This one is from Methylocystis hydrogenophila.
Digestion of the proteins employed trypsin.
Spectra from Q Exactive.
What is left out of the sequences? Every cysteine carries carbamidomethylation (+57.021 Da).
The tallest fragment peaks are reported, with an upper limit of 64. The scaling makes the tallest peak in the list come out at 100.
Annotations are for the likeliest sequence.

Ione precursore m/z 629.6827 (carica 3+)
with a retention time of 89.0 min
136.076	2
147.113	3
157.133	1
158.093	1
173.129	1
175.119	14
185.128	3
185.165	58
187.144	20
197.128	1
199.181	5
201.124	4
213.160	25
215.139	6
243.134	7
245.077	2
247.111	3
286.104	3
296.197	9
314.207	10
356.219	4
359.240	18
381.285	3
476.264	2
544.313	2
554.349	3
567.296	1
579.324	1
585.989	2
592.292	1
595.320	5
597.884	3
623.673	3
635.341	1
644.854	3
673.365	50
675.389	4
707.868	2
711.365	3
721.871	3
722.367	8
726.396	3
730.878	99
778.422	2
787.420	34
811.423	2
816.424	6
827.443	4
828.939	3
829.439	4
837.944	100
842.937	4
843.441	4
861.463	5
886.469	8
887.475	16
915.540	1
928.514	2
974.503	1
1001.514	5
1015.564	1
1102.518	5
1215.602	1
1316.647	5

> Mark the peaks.
y1+ 175.119
y3+ 359.240
y8+ 886.469
y10++ 595.320
y11++ 644.854
y12++ 673.365
y13++ 730.878
y14++ 787.420
y15++ 837.944
y16++ 887.475
b2+ 213.160
b3+ 314.207
y1-NH3+ 158.093
y13-H2O++ 721.871
y13-NH3++ 722.367
y14-H2O++ 778.422
y15-H2O++ 828.939
b3-H2O+ 296.197
a2+ 185.165
precursor-H2O+++ 623.673
internal-IA-CO 157.133
internal-VT-CO 173.129
internal-IA 185.128
internal-TL-CO 187.144
internal-TL-H2O 197.128
internal-VT 201.124
internal-TL 215.139
y15-H2O++ iso1 829.439

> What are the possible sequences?
LVTLDGVFRPDLSDIAR (very high)